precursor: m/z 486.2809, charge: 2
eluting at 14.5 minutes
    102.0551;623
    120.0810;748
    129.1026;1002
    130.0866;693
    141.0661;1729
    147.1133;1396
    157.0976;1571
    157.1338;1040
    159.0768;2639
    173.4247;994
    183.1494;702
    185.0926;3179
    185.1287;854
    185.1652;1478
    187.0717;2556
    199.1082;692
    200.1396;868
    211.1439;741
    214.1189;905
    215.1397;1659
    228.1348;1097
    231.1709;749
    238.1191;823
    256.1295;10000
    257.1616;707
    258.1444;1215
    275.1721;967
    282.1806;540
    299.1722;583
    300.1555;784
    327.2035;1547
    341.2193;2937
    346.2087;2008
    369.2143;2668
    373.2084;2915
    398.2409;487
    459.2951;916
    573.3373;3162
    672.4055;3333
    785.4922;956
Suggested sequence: GEIVNIAQK
Match probability: 0.99
Modifications: none; Chemical formula: C42H74N12O14; Theoretical neutral mass: 970.5447 Da; Explained intensity: 40%; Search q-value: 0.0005; Neutral mass: 970.547 Da; Residues whose order the peaks leave open: G1-E2
Fragment matches:
y6	672.4055
y5	573.3373
a2	159.0768
b2	187.0717
y3	346.2087
internal IVN	327.2035
y1	147.1133
y2-17	258.1444
y1-18	129.1026
y2	275.1721
y7	785.4922
y4	459.2951
b3	300.1555
y2-18	257.1616
y1-17	130.0866
imm. E	102.0551
internal NIA	299.1722
internal VNIA	398.2409

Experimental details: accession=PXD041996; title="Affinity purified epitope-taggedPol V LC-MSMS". The biological source of the sample is Arabidopsis thaliana. Sample details: strain: T87 cell line; material: cultured cells; genotype: stably expressing 3xFLAG-10xHis-NRPE1 and GFP; extract: anti-FLAG affinity purified Pol V complex; medium: JPL3 medium. Digestion of the proteins employed trypsin. Spectra from Q Exactive, fragmentation method HCD.